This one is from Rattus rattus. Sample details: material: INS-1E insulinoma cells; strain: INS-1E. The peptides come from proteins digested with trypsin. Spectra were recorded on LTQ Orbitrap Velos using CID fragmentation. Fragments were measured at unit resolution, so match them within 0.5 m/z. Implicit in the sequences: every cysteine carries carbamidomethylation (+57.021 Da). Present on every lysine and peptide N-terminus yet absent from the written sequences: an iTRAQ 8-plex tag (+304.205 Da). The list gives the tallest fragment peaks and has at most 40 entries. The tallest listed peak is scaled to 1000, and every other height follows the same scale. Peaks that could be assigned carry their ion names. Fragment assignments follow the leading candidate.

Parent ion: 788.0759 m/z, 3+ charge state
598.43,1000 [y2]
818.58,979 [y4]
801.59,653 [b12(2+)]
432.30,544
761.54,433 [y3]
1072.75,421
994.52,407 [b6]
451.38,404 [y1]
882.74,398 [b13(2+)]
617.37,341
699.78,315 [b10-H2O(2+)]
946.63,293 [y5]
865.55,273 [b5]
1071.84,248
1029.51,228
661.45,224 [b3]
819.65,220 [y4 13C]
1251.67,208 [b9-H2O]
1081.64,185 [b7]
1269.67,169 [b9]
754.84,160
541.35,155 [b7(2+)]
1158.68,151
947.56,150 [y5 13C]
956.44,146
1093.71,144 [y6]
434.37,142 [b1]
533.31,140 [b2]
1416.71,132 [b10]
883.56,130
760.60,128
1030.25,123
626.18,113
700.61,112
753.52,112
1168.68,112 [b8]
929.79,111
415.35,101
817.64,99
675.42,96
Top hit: EVQGFESSTFQGYFK - confident
PTMs: only the fixed ones
Molecular formula: C95[13C]14H160N24[15N]2O32
Calculated mass: 2361.2102 Da
Mass error: -1.8 ppm
Intensity explained: 68%
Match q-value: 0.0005
From protein: Gelsolin (Gsn, Q68FP1)
Residues: 146-160
Measured neutral mass: 2361.206 Da
Residues the ladder does not order: G4-F5